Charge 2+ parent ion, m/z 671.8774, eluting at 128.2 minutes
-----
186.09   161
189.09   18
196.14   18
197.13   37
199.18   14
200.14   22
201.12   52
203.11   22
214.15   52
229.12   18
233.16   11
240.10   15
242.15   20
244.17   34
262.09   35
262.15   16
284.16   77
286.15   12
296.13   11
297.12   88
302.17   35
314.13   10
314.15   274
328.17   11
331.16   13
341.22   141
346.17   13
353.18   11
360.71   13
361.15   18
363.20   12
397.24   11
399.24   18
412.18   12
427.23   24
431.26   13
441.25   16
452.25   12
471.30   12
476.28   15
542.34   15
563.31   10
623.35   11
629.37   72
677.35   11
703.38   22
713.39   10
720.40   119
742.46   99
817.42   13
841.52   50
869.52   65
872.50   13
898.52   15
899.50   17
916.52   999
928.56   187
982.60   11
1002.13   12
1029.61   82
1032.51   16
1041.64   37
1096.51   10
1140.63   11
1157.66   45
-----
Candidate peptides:
#1 GQQIPVPFTISR, near certain
Elemental formula: C61H99N17O17 | Monoisotopic mass: 1341.7405 Da | Error: -0.2 ppm | Explained intensity: 67% | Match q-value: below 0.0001 | Organism: Chlorobaculum tepidum | Observed mass: 1341.740 Da
Fragment assignments: 262.15 [y2] | 476.28 [y4] | 360.71 [y6(2+)] | 916.52 [y8] | 1029.61 [y9] | 1157.66 [y10] | 186.09 [b2] | 314.15 [b3] | 427.23 [b4] | 623.35 [b6] | 720.40 [b7] | 898.52 [y8-H2O] | 899.50 [y8-NH3] | 296.13 [b3-H2O] | 297.12 [b3-NH3] | 703.38 [b7-NH3] | 286.15 [a3] | 399.24 [a4] | 197.13 [internal PV] | 201.12 [internal IS] | 214.15 [internal QI-CO] | 242.15 [internal QI] | 284.16 [internal TIS-H2O] | 302.17 [internal TIS] | 328.17 [internal PFT-H2O] | 346.17 [internal PFT] | 441.25 [internal PVPF]

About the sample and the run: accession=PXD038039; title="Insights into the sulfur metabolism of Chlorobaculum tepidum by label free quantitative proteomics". Source species: Chlorobaculum tepidum TLS. Proteins were cut into peptides with trypsin. Spectra were acquired by HCD fragmentation.